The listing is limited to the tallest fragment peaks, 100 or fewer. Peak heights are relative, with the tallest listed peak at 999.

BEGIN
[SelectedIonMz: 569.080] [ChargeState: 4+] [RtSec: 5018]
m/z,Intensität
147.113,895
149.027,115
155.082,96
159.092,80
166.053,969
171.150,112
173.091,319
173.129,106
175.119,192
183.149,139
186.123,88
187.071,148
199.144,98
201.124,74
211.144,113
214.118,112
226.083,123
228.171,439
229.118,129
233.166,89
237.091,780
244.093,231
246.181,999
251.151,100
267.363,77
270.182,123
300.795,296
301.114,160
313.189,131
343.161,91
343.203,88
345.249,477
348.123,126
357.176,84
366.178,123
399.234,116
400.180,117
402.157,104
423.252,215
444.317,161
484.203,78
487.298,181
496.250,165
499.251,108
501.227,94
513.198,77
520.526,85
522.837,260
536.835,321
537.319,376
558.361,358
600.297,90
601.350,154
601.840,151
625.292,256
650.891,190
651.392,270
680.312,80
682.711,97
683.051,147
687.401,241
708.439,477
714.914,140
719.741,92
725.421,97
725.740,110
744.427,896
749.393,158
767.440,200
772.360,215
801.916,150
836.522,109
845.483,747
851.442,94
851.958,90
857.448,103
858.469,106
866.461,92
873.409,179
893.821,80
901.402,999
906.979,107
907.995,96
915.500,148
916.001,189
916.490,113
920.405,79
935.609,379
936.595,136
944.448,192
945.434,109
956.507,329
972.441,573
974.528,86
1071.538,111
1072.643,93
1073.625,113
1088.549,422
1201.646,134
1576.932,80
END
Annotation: 147.113 -> y1 | 246.181 -> y2 | 345.249 -> y3 | 173.129 -> y3(2+) | 444.317 -> y4 | 558.361 -> y5 | 687.401 -> y6 | 744.427 -> y7 | 845.483 -> y8 | 1088.549 -> y10 | 1201.646 -> y11 | 682.711 -> y18(3+) | 725.421 -> y19(3+) | 228.171 -> b2 | 935.609 -> b8 | 1072.643 -> b9 | 536.835 -> b9(2+) | 650.891 -> b11(2+) | 714.914 -> b12(2+) | 858.469 -> b15(2+) | 915.500 -> b16(2+) | 956.507 -> y9-NH3 | 1071.538 -> y10-NH3 | 211.144 -> b2-NH3 | 906.979 -> b16-NH3(2+) | 301.114 -> internal GEN | 313.189 -> internal NVV | 343.161 -> internal ENV | 357.176 -> internal IDQ | 366.178 -> internal HID | 399.234 -> internal LER | 400.180 -> internal GENV | 651.392 -> b11(2+) iso1 | 683.051 -> y18(3+) iso1 | 916.001 -> b16(2+) iso1
Peptide: VKLERPVIHIDQTGENVVVK 0.99
Modified residues: none | Monoisotopic mass: 2272.2903 Da | Matched intensity: 44% | Backbone bonds with an ion: 14 of 19 | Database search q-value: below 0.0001

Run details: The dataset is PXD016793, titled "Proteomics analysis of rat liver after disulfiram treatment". Source organism: Rattus norvegicus. Digestion protease: trypsin. Run on Q Exactive, fragmented with HCD.